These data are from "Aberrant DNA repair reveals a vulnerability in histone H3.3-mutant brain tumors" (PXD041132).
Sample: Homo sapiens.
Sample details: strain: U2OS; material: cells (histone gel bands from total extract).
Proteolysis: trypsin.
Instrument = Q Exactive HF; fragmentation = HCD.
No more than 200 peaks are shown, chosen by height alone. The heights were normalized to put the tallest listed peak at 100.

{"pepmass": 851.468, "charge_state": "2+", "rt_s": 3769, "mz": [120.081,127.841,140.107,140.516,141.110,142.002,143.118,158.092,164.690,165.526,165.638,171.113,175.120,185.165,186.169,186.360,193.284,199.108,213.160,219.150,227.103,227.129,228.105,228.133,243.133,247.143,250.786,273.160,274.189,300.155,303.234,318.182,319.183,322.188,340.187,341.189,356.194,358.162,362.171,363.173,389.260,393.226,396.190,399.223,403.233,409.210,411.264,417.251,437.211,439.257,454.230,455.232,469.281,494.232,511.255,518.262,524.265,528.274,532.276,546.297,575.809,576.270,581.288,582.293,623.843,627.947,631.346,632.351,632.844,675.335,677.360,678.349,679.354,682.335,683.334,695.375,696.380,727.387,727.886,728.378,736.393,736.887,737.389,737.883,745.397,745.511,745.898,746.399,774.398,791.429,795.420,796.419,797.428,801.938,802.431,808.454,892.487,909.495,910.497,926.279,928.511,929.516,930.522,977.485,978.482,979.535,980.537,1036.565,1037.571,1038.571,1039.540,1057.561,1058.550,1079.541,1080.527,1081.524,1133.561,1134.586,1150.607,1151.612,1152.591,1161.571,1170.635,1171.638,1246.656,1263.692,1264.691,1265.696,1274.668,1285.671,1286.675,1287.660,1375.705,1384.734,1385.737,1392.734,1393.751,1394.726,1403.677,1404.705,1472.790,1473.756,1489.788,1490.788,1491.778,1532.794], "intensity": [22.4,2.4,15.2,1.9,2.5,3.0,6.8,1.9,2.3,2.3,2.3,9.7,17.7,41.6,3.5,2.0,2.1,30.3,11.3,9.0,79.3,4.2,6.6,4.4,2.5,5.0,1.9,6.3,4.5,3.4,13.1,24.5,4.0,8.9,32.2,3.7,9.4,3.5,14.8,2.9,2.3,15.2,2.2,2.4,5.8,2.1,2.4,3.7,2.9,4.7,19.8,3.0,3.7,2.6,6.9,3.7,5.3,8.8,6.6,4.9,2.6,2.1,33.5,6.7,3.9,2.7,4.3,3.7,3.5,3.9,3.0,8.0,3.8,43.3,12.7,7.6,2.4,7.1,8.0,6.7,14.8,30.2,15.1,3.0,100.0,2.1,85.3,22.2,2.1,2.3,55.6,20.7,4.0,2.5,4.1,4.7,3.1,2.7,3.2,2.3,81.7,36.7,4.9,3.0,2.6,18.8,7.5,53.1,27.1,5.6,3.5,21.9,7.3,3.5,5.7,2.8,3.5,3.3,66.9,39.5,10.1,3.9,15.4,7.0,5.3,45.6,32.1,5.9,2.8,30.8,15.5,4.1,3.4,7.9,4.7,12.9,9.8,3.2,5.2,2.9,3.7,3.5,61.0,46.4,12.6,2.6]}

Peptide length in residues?
Number of residues: 15.

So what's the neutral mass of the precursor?
Result 1700.921 Da; calc: (m/z − 1.00728) × 2.

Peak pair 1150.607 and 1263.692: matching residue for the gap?
For a gap of 113.085, the match is leucine or isoleucine (L/I), with residue mass 113.084.

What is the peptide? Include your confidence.
- VIPELNGK[Propionyl]LTGMAFR (probable, 90%)

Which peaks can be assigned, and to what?
y13^2 (745.397), y13^2 isotope (745.898), internal-PE (227.103), y10 (1150.607), y13 (1489.788), y7 (795.420), y9 (1036.565), y13 isotope (1490.788), y11 (1263.692), y6 (682.335), a2 (185.165), y10 isotope (1151.612), y5 (581.288), internal-IPE (340.187), y11 isotope (1264.691), internal-PE-CO (199.108), y13-NH3^2 (736.887), y9 isotope (1037.571), F immonium (120.081), y13^2 2nd isotope (746.399), y7 isotope (796.419), internal-PELN (454.230), y8 (979.535), y1 (175.120), y3 (393.226), y13-NH3^2 isotope (737.389), y13-H2O^2 (736.393), y12 (1392.734), y6 isotope (683.334), y13 2nd isotope (1491.778), b2 (213.160), internal-NGK[Propionyl] (356.194), y2 (322.188), internal-PELNGK[Propionyl] (695.375), y8 isotope (980.537), internal-PELNG (511.255), y5 isotope (582.293), internal-PE isotope (228.105), y11 2nd isotope (1265.696), y9 2nd isotope (1038.571), y11-NH3 (1246.656), y4 (524.265), b4 (439.257), internal-LN (228.133), y7 2nd isotope (797.428), internal-IPE isotope (341.189), internal-LNGK[Propionyl] (469.281), a2 isotope (186.169), y12-NH3 (1375.705), internal-PELN isotope (455.232), y10^2 (575.809), internal-EL (243.133), y14^2 (801.938), internal-PELNGK[Propionyl] isotope (696.380), a4 (411.264), y1-NH3 (158.092)

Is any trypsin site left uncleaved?
No, none.

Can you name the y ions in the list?
y1, y2, y3, y4, y5, y6, y7, y8, y9, y10, y11, y12, y13 and y14.